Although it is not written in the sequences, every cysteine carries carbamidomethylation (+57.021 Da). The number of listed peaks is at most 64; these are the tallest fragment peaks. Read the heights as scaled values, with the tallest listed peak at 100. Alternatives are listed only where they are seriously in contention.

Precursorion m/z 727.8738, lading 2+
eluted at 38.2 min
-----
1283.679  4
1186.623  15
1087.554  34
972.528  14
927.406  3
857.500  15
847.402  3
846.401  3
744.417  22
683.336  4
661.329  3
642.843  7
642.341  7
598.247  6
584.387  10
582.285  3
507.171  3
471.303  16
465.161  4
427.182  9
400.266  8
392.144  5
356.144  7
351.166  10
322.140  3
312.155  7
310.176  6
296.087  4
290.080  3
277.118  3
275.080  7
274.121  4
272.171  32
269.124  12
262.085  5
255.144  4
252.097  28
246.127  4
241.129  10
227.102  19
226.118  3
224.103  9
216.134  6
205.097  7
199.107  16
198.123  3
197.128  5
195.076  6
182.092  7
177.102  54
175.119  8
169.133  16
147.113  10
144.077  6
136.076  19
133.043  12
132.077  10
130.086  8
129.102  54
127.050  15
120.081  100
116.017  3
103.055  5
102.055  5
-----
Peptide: GNPVDDICIAKPR (confident)
Modifications: only the fixed ones | Chemical formula: C61H103N19O20S | Monoisotopic mass: 1453.7347 Da | Intensity explained: 39% | Bond coverage: 11 of 12 | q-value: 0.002 | From protein: Antithrombin-III (Serpinc1, P32261) | Protein positions: 34-46 | Species: Mus musculus | Measured neutral mass: 1453.733 Da | Peptide ends: one end was not made by the enzyme | Residues the ladder does not order: G1-N2
Peak identities:
immonium C(cam): 133.043
a(2): 144.077
y(1): 175.119
a(3): 241.129
b(3)-NH3: 252.097
y(2)-NH3: 255.144
b(3): 269.124
y(2): 272.171
internal-PVD: 312.155
b(4)-NH3: 351.166
y(3): 400.266
internal-PVDD: 427.182
y(4): 471.303
y(5): 584.387
b(6): 598.247
y(11)++: 642.341
y(11)++ iso1: 642.843
y(6): 744.417
y(7): 857.500
y(8): 972.528
y(9): 1087.554
y(10): 1186.623
y(11): 1283.679

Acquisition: The sample analysed here came from Mus musculus. Conditions of this sample: strain: CD1; material: plasma; extract: heparin-bound fraction; health: normal pancreas. Digest: trypsin. Run on Q Exactive.